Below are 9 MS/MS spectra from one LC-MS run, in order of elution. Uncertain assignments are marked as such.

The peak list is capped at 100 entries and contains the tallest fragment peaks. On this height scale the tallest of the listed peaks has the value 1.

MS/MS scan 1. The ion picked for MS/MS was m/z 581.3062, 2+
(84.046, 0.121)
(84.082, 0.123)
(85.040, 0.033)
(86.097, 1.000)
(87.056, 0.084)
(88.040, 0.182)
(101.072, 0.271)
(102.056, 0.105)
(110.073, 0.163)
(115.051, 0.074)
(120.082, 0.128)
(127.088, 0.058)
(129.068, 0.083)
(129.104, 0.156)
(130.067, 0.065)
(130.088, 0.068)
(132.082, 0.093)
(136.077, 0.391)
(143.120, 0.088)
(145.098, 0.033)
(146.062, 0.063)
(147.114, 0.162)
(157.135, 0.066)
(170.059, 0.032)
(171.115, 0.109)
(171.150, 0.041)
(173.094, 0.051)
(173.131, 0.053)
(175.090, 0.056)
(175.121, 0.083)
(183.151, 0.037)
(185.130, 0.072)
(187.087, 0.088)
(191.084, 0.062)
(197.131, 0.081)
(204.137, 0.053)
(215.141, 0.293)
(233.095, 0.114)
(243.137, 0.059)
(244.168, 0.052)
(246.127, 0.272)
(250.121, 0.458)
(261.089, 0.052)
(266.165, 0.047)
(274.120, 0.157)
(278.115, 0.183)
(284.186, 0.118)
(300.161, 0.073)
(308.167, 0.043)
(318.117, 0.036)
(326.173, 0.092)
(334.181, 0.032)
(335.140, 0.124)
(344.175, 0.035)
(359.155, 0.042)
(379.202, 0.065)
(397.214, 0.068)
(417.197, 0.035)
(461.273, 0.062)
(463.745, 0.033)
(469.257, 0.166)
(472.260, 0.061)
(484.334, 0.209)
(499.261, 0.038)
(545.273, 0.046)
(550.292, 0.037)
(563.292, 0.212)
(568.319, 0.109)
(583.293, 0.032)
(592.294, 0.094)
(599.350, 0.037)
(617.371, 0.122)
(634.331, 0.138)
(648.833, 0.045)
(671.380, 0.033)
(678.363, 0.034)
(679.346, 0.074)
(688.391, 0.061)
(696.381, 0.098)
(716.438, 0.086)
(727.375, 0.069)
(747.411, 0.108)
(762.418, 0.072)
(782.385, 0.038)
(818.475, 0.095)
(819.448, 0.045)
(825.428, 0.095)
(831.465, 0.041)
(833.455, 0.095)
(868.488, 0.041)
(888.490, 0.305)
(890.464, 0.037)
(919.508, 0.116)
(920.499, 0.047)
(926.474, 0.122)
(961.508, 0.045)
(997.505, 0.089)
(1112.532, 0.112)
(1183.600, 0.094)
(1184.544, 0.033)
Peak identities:
147.114: y1
461.273: y5
617.371: y7
716.438: y8
831.465: y9
888.490: y10
274.120: b2
129.104: y1-H2O
130.088: y1-NH3
599.350: y7-H2O
246.127: a2
84.082: imm K-NH3
86.097: imm L/I
88.040: imm D
Proposed peptides:
1) SWGDVGVGGSLK: 90%

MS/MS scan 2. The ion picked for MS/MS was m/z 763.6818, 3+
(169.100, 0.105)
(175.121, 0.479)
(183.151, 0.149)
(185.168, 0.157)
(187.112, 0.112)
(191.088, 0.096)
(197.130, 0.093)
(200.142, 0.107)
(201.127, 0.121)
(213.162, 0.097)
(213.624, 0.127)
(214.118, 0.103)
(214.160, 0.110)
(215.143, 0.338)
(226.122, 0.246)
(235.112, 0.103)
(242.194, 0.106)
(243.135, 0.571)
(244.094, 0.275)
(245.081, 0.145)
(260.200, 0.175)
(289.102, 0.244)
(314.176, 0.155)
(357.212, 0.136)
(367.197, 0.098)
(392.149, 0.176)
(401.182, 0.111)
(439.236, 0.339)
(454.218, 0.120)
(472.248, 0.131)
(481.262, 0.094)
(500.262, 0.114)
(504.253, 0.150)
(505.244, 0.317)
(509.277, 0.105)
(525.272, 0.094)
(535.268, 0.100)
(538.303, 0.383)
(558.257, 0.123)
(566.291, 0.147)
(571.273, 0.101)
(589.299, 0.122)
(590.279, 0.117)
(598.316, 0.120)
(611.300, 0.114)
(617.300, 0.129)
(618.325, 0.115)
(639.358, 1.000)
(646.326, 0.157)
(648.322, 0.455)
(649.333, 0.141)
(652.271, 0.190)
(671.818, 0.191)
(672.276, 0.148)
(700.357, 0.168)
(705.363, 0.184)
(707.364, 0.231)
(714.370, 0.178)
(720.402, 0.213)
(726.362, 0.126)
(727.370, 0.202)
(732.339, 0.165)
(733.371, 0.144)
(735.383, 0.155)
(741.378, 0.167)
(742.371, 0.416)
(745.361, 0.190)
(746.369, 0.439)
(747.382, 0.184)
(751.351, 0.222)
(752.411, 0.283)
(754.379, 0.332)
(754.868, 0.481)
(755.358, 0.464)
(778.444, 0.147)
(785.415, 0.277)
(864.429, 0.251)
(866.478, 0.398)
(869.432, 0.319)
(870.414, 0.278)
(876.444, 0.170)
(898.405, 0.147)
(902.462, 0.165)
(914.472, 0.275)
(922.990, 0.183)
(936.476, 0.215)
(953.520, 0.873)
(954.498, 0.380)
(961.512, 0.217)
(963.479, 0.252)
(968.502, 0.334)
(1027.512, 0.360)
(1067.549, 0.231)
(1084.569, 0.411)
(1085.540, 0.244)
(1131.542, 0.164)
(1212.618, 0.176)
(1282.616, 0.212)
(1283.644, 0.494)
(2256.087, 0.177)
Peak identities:
175.121: y1
439.236: y3
538.303: y4
639.358: y5
866.478: y7
953.520: y8
1084.569: y9
1212.618: y10
243.135: b2
314.176: b3
558.257: b5
936.476: y8-NH3
1067.549: y9-NH3
215.143: a2
Proposed peptides:
1) IEAEDNMNC[Carbamidomethyl]QMSNITVTYR: 99%

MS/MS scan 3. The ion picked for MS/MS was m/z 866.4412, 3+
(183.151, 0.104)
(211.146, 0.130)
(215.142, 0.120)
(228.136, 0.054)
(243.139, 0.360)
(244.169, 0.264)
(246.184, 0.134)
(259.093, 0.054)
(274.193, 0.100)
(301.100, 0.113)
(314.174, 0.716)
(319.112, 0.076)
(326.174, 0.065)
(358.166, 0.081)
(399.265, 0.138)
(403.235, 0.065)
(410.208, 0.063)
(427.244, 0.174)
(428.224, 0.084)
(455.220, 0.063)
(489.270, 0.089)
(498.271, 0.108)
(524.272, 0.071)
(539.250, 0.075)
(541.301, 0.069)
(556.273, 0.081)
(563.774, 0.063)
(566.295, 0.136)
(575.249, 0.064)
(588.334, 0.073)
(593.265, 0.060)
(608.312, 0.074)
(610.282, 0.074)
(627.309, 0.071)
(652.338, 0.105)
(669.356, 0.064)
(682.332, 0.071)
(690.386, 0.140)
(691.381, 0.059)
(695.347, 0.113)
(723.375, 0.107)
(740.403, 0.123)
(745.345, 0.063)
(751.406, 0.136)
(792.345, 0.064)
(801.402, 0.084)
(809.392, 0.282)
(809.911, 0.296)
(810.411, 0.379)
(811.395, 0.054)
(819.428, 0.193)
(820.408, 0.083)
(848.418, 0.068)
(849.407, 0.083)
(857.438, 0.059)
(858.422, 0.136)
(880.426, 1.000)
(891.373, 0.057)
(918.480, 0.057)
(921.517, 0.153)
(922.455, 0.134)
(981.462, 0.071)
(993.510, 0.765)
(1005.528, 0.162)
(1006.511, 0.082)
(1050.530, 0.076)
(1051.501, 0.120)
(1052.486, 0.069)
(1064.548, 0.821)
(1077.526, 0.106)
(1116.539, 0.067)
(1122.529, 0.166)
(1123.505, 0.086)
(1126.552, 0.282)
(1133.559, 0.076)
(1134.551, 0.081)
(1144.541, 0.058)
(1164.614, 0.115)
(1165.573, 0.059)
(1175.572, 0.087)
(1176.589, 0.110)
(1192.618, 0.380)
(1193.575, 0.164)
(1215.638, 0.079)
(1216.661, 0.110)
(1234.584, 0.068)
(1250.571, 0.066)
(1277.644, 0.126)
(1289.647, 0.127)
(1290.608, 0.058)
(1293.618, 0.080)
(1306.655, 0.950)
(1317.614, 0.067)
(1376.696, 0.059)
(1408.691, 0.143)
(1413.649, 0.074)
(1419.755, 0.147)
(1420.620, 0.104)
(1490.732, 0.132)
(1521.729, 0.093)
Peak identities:
246.184: y2
690.386: y8
819.428: y9
410.208: y9²⁺
918.480: y10
1005.528: y11
1133.559: y12
593.265: b6
792.345: b8
1134.551: b11
801.402: y9-H2O
723.375: y15-H2O²⁺
575.249: b6-H2O
1116.539: b11-H2O
Proposed peptides:
1) N[Deamidated]GFSSVQATQLQTTQSVEGATGSAVK: 85%

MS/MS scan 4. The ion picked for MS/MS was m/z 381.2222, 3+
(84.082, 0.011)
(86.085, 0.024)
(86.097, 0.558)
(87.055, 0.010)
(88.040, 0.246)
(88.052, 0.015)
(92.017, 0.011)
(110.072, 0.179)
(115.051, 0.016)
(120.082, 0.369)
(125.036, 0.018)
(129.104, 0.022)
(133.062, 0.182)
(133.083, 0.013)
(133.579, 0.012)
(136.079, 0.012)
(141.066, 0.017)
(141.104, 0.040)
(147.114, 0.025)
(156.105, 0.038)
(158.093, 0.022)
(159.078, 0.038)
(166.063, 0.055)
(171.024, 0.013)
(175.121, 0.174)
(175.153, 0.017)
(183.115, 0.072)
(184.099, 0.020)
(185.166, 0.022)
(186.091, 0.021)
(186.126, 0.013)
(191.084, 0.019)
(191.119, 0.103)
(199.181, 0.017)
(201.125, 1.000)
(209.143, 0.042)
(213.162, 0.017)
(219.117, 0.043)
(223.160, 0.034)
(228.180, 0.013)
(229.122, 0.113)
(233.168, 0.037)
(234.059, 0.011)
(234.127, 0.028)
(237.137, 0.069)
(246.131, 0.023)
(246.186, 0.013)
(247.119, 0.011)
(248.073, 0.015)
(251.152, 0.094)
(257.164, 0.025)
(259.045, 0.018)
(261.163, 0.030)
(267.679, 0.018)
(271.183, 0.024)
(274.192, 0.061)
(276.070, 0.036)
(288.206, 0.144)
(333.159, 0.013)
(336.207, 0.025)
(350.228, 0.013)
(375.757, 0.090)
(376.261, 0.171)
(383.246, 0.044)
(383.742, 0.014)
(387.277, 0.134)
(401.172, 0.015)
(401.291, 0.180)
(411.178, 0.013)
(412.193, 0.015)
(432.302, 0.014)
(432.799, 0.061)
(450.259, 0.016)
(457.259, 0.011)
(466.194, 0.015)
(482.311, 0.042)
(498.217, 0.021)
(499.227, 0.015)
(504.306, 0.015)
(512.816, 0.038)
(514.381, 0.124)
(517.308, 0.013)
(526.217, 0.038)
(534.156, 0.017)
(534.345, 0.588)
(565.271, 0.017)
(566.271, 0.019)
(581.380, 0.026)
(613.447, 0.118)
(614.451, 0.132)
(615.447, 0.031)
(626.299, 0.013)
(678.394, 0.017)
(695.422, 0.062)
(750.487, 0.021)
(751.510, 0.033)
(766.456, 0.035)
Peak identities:
147.114: y1
246.186: y2
383.246: y3
482.311: y4
581.380: y5
695.422: y6
766.456: y7
383.742: y7²⁺
457.259: y8²⁺
229.122: b2
129.104: y1-H2O
678.394: y6-NH3
88.040: a1
201.125: a2
233.168: internal LF-CO
237.137: internal VH
261.163: internal LF
333.159: internal FAN
336.207: internal VVH
84.082: imm K-NH3
86.097: imm L/I
87.055: imm N
110.072: imm H
120.082: imm F
Proposed peptides:
1) DLFANVVHVK: 90%

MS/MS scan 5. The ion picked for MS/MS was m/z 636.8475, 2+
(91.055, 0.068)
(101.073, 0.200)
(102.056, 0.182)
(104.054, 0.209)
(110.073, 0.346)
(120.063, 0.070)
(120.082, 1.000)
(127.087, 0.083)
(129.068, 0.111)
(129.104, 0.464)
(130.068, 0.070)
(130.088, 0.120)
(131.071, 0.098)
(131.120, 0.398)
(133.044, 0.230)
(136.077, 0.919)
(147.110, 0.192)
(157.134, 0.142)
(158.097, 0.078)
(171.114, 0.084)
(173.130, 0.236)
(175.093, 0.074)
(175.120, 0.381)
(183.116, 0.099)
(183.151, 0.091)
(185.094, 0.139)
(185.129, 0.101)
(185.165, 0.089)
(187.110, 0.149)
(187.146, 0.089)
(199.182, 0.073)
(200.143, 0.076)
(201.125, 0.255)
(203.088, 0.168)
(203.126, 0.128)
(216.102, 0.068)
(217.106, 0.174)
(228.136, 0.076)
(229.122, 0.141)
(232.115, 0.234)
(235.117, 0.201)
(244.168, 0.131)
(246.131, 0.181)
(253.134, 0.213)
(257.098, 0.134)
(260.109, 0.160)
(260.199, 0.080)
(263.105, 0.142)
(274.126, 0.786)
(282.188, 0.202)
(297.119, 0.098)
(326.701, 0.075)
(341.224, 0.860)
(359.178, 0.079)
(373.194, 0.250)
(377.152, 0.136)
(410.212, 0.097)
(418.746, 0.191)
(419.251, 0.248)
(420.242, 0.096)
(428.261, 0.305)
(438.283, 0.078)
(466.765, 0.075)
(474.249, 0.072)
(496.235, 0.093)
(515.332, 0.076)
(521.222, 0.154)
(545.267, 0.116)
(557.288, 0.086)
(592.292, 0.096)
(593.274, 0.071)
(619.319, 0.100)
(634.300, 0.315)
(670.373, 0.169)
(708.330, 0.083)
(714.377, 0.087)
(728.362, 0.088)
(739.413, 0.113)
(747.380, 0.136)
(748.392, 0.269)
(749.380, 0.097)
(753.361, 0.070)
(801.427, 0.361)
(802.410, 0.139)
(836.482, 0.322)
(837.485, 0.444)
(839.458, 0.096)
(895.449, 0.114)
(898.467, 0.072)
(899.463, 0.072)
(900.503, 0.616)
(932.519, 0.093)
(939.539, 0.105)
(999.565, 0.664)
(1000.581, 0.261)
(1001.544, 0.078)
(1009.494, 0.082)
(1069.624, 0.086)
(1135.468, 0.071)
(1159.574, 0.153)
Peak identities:
244.168: y2
341.224: y3
428.261: y4
557.288: y5
670.373: y6
801.427: y7
900.503: y8
999.565: y9
1159.574: y10
274.126: b2
373.194: b3
129.104: y1-H2O
130.088: y1-NH3
246.131: a2
359.178: internal C[Carbamidomethyl]VV
102.056: imm E
104.054: imm M
133.044: imm C(cam)
Proposed peptides:
1) IC[Carbamidomethyl]VVMLESPPK: 99%

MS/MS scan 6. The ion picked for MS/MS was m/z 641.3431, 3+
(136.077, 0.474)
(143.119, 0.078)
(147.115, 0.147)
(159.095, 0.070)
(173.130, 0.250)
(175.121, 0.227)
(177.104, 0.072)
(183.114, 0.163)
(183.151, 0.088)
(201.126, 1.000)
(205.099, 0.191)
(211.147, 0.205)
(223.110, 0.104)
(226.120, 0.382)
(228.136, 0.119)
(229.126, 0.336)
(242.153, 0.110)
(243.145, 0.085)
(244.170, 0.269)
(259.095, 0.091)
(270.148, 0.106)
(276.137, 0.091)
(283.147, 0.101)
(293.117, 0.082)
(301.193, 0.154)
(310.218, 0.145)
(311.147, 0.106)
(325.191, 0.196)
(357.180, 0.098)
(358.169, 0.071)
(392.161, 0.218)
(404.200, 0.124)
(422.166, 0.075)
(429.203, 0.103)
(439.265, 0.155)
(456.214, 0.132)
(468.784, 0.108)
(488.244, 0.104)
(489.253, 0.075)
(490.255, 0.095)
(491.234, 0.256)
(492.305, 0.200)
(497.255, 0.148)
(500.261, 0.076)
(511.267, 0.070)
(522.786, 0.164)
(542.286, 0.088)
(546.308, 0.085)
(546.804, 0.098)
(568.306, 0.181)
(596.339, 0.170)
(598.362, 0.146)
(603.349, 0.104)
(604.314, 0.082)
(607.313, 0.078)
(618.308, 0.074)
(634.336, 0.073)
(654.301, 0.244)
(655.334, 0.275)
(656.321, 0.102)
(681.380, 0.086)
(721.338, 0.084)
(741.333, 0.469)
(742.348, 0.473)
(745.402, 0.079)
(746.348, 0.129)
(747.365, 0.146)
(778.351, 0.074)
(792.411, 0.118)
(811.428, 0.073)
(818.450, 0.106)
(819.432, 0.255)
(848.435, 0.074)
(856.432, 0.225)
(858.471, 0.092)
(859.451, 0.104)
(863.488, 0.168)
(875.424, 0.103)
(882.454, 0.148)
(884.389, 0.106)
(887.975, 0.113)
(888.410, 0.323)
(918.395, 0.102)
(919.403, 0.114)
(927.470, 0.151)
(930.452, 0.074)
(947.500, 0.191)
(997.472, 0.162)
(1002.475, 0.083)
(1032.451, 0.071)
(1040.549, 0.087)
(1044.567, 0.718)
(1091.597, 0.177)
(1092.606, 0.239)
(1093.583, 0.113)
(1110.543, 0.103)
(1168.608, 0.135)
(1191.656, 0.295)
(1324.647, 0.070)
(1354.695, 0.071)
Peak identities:
175.121: y1
492.305: y4
856.432: y7
927.470: y8
1040.549: y9
1168.608: y10
859.451: y15²⁺
887.975: y16²⁺
205.099: b2
276.137: b3
882.454: b8
634.336: b12²⁺
792.411: b15-NH3²⁺
177.104: a2
136.077: imm Y
Proposed peptides:
1) FGAVEHLQLANSYGLFR: 90%

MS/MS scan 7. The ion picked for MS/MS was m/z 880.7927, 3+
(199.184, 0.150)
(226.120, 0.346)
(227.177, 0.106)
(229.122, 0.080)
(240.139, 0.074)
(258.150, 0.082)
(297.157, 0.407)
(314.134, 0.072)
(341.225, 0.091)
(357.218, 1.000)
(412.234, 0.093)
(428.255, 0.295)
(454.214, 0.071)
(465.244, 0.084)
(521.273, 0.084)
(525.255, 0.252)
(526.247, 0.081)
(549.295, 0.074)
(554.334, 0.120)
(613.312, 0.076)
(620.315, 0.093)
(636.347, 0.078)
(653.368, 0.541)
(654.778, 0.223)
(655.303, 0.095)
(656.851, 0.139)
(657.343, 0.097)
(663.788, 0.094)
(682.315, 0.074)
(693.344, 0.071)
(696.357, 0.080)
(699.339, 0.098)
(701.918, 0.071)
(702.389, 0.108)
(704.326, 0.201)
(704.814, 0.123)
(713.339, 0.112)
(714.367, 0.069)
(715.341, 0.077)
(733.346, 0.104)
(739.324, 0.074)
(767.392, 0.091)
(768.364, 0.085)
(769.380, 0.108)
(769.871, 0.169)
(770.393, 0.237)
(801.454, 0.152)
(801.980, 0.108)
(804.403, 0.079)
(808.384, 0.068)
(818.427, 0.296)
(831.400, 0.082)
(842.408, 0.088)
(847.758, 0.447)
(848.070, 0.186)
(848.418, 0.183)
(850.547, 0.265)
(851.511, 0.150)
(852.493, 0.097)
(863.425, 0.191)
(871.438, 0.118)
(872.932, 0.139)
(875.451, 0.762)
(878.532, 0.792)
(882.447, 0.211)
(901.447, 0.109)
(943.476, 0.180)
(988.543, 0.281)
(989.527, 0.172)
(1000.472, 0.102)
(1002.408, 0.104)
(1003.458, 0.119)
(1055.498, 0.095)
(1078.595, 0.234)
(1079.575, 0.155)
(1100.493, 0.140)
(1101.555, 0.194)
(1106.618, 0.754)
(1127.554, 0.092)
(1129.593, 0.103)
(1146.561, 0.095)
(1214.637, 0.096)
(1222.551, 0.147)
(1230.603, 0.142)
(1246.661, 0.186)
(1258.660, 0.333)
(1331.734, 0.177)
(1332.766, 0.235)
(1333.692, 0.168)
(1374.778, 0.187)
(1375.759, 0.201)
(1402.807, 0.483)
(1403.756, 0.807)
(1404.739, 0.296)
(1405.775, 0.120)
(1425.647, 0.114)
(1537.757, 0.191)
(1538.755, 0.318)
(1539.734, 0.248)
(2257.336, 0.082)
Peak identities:
521.273: y5
620.315: y6
818.427: y8
875.451: y9
988.543: y10
663.788: b13²⁺
1425.647: b14
1538.755: b15
769.871: b15²⁺
654.778: b13-H2O²⁺
704.326: b14-H2O²⁺
1079.575: b22-H2O²⁺
Proposed peptides:
1) AGWGSPC[Carbamidomethyl]HLSGESVILLGPTVGTESK at M+1: 60%

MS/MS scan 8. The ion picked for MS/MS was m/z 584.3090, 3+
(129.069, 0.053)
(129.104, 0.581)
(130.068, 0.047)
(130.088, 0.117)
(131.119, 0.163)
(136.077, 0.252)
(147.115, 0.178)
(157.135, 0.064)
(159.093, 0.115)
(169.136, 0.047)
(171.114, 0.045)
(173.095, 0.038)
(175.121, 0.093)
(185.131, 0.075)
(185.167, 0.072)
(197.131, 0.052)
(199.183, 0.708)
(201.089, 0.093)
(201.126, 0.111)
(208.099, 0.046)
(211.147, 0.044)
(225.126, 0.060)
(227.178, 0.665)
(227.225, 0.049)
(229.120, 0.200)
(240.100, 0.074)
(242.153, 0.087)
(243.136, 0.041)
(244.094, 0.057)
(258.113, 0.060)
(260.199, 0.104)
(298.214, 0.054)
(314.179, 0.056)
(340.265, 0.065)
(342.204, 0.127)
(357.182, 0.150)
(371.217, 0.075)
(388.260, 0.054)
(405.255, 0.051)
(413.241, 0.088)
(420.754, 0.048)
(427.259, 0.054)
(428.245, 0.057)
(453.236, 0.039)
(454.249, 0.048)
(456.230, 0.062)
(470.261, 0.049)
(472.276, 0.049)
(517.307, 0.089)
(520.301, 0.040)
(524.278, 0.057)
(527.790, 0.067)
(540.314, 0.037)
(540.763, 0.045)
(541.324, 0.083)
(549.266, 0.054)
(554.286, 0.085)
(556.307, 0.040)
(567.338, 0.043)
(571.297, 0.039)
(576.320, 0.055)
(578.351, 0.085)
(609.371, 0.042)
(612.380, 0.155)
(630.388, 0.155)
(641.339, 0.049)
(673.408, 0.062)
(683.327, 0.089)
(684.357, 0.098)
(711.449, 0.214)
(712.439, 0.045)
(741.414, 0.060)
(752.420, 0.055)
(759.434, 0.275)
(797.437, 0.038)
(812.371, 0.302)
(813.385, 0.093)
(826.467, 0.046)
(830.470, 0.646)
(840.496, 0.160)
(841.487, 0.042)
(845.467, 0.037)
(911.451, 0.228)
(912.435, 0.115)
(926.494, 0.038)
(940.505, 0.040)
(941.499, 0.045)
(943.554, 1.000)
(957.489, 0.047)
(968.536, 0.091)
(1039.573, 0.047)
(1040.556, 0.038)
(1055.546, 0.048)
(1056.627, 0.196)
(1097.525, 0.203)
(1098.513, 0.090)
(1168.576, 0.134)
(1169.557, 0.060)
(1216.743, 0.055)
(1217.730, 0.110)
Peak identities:
175.121: y1
554.286: y4
683.327: y5
812.371: y6
911.451: y7
456.230: y7²⁺
1097.525: y8
549.266: y8²⁺
1168.576: y9
242.153: b2
357.182: b3
470.261: b4
225.126: b2-NH3
453.236: b4-NH3
159.093: imm W
Proposed peptides:
1) LQDLLAWVEENQHR: 90%

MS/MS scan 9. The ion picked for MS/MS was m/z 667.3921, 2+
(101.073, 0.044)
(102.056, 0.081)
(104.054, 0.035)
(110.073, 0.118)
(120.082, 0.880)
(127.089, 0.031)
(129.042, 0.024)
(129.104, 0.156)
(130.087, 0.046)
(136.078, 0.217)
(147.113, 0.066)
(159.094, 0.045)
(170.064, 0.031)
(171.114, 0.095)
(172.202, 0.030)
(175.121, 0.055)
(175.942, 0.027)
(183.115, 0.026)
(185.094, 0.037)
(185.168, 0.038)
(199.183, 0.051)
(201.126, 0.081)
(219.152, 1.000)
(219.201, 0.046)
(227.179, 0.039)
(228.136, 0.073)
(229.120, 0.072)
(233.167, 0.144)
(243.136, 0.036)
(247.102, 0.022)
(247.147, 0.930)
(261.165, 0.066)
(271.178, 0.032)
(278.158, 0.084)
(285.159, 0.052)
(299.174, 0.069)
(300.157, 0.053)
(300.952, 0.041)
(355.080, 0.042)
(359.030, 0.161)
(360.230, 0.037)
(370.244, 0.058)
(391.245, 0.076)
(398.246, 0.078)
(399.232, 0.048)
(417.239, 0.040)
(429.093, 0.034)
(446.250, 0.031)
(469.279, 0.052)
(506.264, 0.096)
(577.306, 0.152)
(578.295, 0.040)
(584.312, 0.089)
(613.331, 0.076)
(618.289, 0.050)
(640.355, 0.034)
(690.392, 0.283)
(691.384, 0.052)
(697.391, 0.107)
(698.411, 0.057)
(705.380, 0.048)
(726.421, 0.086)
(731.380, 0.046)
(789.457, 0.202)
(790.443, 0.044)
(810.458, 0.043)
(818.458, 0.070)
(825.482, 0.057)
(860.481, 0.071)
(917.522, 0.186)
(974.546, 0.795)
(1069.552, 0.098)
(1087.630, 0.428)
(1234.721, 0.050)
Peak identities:
147.113: y1
278.158: y2
391.245: y3
506.264: y4
577.306: y5
690.392: y6
789.457: y7
860.481: y8
917.522: y9
974.546: y10
1087.630: y11
1234.721: y12
247.147: b2
360.230: b3
129.104: y1-H2O
130.087: y1-NH3
399.232: b4-H2O
219.152: a2
171.114: internal LG
201.126: internal DI-CO
228.136: internal LGG
229.120: internal DI
285.159: internal GGAV
299.174: internal LGGA
300.157: internal LAD
104.054: imm M
120.082: imm F
Proposed peptides:
1) VFLGGAVLADIMK: 99%

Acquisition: Sample from Homo sapiens. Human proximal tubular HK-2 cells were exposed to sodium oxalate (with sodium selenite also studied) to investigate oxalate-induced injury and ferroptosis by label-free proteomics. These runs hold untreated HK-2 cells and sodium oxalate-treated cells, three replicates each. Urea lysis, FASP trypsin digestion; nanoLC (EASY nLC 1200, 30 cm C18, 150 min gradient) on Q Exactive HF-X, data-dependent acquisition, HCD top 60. The sample: strain: HK-2; material: cells. Cleavage enzyme: trypsin. Fragmentation type: HCD.